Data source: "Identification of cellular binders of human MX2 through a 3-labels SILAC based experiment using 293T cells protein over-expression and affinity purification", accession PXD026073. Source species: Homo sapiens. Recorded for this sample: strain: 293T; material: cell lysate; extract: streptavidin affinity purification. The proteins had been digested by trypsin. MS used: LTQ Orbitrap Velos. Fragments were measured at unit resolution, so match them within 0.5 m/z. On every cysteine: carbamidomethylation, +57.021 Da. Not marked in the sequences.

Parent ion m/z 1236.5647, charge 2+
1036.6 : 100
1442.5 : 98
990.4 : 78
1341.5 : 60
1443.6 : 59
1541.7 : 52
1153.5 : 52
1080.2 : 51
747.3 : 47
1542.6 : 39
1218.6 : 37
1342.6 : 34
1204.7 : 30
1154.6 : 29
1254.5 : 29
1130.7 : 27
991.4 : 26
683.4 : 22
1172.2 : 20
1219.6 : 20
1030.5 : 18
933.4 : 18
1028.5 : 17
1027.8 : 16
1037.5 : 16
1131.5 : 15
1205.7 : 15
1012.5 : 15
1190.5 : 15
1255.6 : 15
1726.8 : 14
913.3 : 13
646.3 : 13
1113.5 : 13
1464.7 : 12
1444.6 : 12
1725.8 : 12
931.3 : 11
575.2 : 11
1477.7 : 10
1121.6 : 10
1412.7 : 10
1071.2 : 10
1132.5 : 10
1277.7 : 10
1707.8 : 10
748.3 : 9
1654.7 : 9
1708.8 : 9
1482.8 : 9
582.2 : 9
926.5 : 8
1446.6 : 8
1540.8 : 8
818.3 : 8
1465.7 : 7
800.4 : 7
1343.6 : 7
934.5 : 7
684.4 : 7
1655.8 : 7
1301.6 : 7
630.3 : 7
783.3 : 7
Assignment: LVTSPCCIVTSTYGWTANM(+15.99)ER(+10.01) (prob. 99%)
Molecular formula: C98[13C]6H164N24[15N]4O35S3; Theoretical neutral mass: 2471.1159 Da; Precursor error: -0.4 ppm; Share of listed intensity explained: 79%; Bonds covered: 14 of 20; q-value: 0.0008; Measured neutral mass: 2471.115 Da; Residues the ladder does not order: L1-V2, P5-C7, N18-R21
Peak annotations:
1036.6 : 100 (y17^2)
1442.5 : 98 (y12)
990.4 : 78 (y8)
1341.5 : 60 (y11)
1443.6 : 59 (y12 isotope)
1541.7 : 52 (y13)
1153.5 : 52 (y9)
1080.2 : 51 (y18^2)
747.3 : 47 (y6)
1542.6 : 39 (y13 isotope)
1218.6 : 37 (b11)
1342.6 : 34 (y11 isotope)
1204.7 : 30 (none)
1154.6 : 29 (y9 isotope)
1254.5 : 29 (y10)
1130.7 : 27 (y19^2)
991.4 : 26 (y8 isotope)
683.4 : 22 (none)
1172.2 : 20 (none)
1219.6 : 20 (b11 isotope)
1030.5 : 18 (b9)
933.4 : 18 (y7)
1028.5 : 17 (none)
1027.8 : 16 (none)
1037.5 : 16 (none)
1131.5 : 15 (none)
1205.7 : 15 (none)
1012.5 : 15 (b9-18)
1190.5 : 15 (a11)
1255.6 : 15 (y10 isotope)
1726.8 : 14 (b15 isotope)
913.3 : 13 (none)
646.3 : 13 (y5)
1113.5 : 13 (b10-18)
1464.7 : 12 (b13-18)
1444.6 : 12 (none)
1725.8 : 12 (b15)
931.3 : 11 (b8)
575.2 : 11 (y4)
1477.7 : 10 (none)
1121.6 : 10 (y19-18^2)
1412.7 : 10 (none)
1071.2 : 10 (none)
1132.5 : 10 (none)
1277.7 : 10 (none)
1707.8 : 10 (b15-18)
748.3 : 9 (y6 isotope)
1654.7 : 9 (y14)
1708.8 : 9 (b15-18 isotope)
1482.8 : 9 (b13)
582.2 : 9 (none)
926.5 : 8 (none)
1446.6 : 8 (none)
1540.8 : 8 (none)
818.3 : 8 (b7)
1465.7 : 7 (none)
800.4 : 7 (b7-18)
1343.6 : 7 (none)
934.5 : 7 (y7 isotope)
684.4 : 7 (none)
1655.8 : 7 (y14 isotope)
1301.6 : 7 (b12-18)
630.3 : 7 (a6)
783.3 : 7 (none)